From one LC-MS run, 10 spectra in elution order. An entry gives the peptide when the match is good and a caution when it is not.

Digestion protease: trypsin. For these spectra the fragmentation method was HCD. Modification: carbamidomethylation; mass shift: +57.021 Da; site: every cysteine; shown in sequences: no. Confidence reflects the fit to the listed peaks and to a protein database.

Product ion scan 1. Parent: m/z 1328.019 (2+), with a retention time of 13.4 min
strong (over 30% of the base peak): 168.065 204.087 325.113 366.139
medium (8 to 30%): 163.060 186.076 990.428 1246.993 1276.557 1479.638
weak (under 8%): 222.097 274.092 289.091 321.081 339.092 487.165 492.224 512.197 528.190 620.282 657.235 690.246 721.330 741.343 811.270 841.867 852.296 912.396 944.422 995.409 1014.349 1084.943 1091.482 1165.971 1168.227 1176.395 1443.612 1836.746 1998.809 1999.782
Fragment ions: y4+ 492.224 | y6+ +GA 620.282 | y7+ +T 721.330 | y10+ +PGD 990.428 | y11+ +T 1091.482 | HexNAc-2H2O oxonium 168.065 | HexNAc-H2O oxonium 186.076 | HexNAc oxonium 204.087 | HexHexNAc oxonium 366.139 | Hex2HexNAc oxonium 528.190 | Y2++ 841.867 | Y5++ 1084.943 | Y0+ 1276.557 | Y1+ 1479.638
Call: NATPGDTGAGCQK with an N-glycan of about 1378 Da, composition not settled
Estimated probability: 0.90

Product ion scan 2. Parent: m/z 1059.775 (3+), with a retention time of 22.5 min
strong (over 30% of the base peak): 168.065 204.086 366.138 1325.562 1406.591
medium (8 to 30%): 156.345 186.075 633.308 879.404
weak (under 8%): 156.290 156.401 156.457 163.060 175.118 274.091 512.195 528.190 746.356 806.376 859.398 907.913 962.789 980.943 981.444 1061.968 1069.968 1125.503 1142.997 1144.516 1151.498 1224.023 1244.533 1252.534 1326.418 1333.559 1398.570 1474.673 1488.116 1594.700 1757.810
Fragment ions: nothing assigned
Call: no confident match

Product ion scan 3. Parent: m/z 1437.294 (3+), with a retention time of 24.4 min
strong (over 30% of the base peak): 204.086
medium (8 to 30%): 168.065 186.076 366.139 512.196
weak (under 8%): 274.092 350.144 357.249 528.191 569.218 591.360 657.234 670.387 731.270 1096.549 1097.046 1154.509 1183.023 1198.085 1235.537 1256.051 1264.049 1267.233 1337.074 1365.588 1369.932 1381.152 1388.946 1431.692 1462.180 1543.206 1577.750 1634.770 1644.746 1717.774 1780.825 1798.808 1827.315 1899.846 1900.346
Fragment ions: nothing assigned
Call: no peptide assigned

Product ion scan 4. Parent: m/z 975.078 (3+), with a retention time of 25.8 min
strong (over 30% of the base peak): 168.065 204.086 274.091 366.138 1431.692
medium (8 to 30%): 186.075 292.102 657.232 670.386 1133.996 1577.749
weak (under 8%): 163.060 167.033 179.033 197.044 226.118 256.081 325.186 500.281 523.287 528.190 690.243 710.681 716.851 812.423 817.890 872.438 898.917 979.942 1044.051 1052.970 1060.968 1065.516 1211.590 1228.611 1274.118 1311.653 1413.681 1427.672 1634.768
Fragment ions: y6+ 670.386 | y8+ +SD 872.438 | HexNAc-2H2O oxonium 168.065 | HexNAc-H2O oxonium 186.075 | HexNAc oxonium 204.086 | NeuAc-H2O oxonium 274.091 | NeuAc oxonium 292.102 | HexHexNAc oxonium 366.138 | Hex2HexNAc oxonium 528.190 | HexHexNAcNeuAc oxonium 657.232 | Y2++ 817.890 | Y3++ 898.917 | Y4++ 979.942 | Y5++ 1060.968 | Y0+ 1228.611 | Y1+ 1431.692 | Y1+Fuc+ 1577.749 | Y2+ 1634.768
Call: EN[Glycan:HexNAc3Hex4Fuc1NeuAc1]ISDPTSPLR
Estimated probability: 0.90

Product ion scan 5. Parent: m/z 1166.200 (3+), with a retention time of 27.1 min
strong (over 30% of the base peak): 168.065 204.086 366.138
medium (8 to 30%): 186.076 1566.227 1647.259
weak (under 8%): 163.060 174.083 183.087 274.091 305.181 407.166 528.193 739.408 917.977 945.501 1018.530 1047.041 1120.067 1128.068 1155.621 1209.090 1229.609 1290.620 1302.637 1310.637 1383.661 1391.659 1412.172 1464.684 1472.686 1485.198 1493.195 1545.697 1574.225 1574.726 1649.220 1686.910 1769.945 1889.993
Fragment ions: y3+ +SAK 305.181 | b7+ 739.408 | b11+ 1155.621 | HexNAc-2H2O oxonium 168.065 | HexNAc-H2O oxonium 186.076 | HexNAc oxonium 204.086 | HexHexNAc oxonium 366.138 | Hex2HexNAc oxonium 528.193 | Y1++ 945.501 | Y1+Fuc++ 1018.530 | Y2++ 1047.041 | Y2+Fuc++ 1120.067 | Y3++ 1128.068 | Y4++ 1209.090 | Y0+ 1686.910 | Y1+ 1889.993
Call: VTVRPGESVMVN[Glycan:HexNAc5Hex4Fuc1]ISAK
Estimated probability: 0.90

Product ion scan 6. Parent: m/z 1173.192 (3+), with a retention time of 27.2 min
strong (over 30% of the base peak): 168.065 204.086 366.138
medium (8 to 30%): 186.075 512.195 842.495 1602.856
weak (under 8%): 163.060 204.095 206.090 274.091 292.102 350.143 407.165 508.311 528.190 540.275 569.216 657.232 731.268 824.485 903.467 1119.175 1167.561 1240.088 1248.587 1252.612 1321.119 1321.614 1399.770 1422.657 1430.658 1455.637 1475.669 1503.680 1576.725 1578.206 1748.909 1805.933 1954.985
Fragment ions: nothing assigned
Call: no reliable match

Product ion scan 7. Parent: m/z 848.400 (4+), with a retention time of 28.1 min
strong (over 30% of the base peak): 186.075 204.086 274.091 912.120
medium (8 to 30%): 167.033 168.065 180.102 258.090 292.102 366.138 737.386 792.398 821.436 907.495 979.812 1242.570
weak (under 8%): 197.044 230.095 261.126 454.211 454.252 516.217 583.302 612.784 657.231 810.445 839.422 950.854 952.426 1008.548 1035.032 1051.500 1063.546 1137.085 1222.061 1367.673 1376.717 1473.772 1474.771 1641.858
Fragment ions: nothing assigned
Call: no reliable match

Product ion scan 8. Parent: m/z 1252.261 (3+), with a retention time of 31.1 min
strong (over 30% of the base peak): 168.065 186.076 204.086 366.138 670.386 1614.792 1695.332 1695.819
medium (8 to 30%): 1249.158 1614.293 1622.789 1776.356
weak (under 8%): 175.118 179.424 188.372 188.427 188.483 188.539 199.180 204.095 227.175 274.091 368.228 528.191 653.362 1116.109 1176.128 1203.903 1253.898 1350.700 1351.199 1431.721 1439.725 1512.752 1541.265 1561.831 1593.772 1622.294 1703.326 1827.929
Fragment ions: nothing assigned
Call: no confident match

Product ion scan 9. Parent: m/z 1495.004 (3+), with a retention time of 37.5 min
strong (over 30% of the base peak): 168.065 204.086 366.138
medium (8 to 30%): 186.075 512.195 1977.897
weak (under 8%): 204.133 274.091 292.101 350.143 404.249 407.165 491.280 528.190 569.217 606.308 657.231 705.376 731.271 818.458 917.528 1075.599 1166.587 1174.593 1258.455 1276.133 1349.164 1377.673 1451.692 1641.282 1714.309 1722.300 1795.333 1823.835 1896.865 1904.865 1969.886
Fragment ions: y2+ +GK 204.133 | y4+ +TV 404.249 | y5+ +S 491.280 | y6+ +D 606.308 | y7+ +V 705.376 | y8+ +I 818.458 | y9+ +V 917.528 | y11+ +GT 1075.599 | HexNAc-2H2O oxonium 168.065 | HexNAc-H2O oxonium 186.075 | HexNAc oxonium 204.086 | HexHexNAc oxonium 366.138 | HexHexNAcFuc oxonium 512.195 | Hex2HexNAc oxonium 528.190 | Y0++ 1174.593 | Y1++ 1276.133 | Y1+Fuc++ 1349.164 | Y2++ 1377.673
Call: GLTLQNSQWMNGTVIVDSTVGK with an N-glycan of about 2134 Da, composition not settled, taking the precursor as the M+1 isotope peak
Estimated probability: 0.90

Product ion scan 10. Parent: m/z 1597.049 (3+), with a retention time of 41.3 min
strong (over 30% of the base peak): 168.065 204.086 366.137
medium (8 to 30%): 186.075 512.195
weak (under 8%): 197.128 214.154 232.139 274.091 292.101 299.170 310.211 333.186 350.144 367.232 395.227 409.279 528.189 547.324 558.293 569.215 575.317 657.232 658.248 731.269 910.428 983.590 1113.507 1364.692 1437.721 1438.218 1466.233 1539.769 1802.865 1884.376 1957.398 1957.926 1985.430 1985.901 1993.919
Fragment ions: y2+ +GR 232.139 | y3+ +T 333.186 | b3+ +QIG 299.170 | b5+ +LY 575.317 | b9+ 983.590 | b4-NH3+ 395.227 | b5-NH3+ 558.293 | a2+ 214.154 | a5+ 547.324 | HexNAc-2H2O oxonium 168.065 | HexNAc-H2O oxonium 186.075 | HexNAc oxonium 204.086 | NeuAc-H2O oxonium 274.091 | NeuAc oxonium 292.101 | HexHexNAc oxonium 366.137 | HexHexNAcFuc oxonium 512.195 | Hex2HexNAc oxonium 528.189 | HexHexNAcNeuAc oxonium 657.232 | Y1++ 1364.692 | Y1+Fuc++ 1437.721 | Y2++ 1466.233 | internal PV 197.128 | internal PVL 310.211 | internal PVLV 409.279 | Y1+Fuc++ isotope 1438.218
Call: QIGLYPVLVIDSSGYVNPN[Glycan:HexNAc5Hex5Fuc1NeuAc1]YTGR with an M+1 precursor
Estimated probability: 0.90